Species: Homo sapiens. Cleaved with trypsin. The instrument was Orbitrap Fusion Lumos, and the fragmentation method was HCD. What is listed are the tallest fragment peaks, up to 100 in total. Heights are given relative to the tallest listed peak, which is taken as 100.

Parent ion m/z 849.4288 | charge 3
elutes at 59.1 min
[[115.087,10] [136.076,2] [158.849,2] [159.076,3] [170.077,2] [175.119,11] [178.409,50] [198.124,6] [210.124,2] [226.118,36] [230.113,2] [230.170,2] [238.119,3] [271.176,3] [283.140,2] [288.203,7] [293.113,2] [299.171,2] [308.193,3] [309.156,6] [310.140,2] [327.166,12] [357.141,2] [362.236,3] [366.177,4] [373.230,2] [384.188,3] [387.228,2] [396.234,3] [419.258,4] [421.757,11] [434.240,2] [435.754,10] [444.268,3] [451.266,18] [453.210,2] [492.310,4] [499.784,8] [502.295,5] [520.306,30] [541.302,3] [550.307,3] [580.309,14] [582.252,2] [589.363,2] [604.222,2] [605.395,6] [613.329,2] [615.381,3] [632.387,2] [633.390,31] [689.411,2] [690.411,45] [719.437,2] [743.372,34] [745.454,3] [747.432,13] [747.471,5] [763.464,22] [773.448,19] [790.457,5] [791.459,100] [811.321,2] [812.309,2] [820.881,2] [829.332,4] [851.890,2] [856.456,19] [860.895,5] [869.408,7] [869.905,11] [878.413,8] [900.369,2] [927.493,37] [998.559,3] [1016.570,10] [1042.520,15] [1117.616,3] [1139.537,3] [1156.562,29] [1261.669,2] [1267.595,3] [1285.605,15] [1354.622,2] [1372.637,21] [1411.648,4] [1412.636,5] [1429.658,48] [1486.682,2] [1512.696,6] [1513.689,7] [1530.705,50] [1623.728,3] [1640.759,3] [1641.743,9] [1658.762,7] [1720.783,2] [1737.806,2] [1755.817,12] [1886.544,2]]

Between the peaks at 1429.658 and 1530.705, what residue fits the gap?
Gap: 101.047 | Match: threonine (T) | Residue mass: 101.048

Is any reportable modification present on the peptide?
Yes, the peptide bears a TMTpro tag on the N-terminus.

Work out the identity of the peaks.
175.119: y1 +R, 288.203: y2 +L, 451.266: y3 +Y, 580.309: y4 +E, 743.372: y5 +Y, 856.456: y6 +L, 927.493: y7 +A, 1042.520: y8 +D, 1156.562: y9 +N, 1285.605: y10 +E, 1372.637: y11 +S, 1429.658: y12 +G, 1530.705: y13 +T, 1658.762: y14 +Q, 1755.817: y15 +P, 878.413: y15 2+, 362.236: b1 +(tmtpro)-G, 419.258: b2 +G, 520.306: b3 +T, 633.390: b4 +L, 690.411: b5 +G, 791.459: b6 +T, 1016.570: b8 +PQ, 1117.616: b9 +T, 1261.669: b11 +GS, 271.176: y2-NH3, 434.240: y3-NH3, 1139.537: y9-NH3, 1267.595: y10-H2O, 1354.622: y11-H2O, 1411.648: y12-H2O, 1412.636: y12-NH3, 1512.696: y13-H2O, 1513.689: y13-NH3, 1640.759: y14-H2O, 1641.743: y14-NH3, 820.881: y14-H2O 2+, 1737.806: y15-H2O, 869.408: y15-H2O 2+, 869.905: y15-NH3 2+, 502.295: b3-H2O, 615.381: b4-H2O, 773.448: b6-H2O, 998.559: b8-H2O, 492.310: a3, 605.395: a4, 763.464: a6, 159.076: GT internal, 198.124: PQ-CO internal, 226.118: PQ internal, 230.113: QT internal, 293.113: YE internal, 309.156: TPQ-H2O internal, 327.166: TPQ internal, 384.188: GTPQ internal, 136.076: imm(Y)

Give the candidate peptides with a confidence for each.
  (tmtpro)-GGTLGTPQTGSENDALYEYLR (firm)

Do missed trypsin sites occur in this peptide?
Zero missed sites.

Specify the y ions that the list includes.
y1, y2, y3, y4, y5, y6, y7, y8, y9, y10, y11, y12, y13, y14 and y15.

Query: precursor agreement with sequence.
Taking 849.4280 as the calculated m/z, the error equals +1.0 ppm.

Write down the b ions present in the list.
b1, b2, b3, b4, b5, b6, b8, b9 and b11.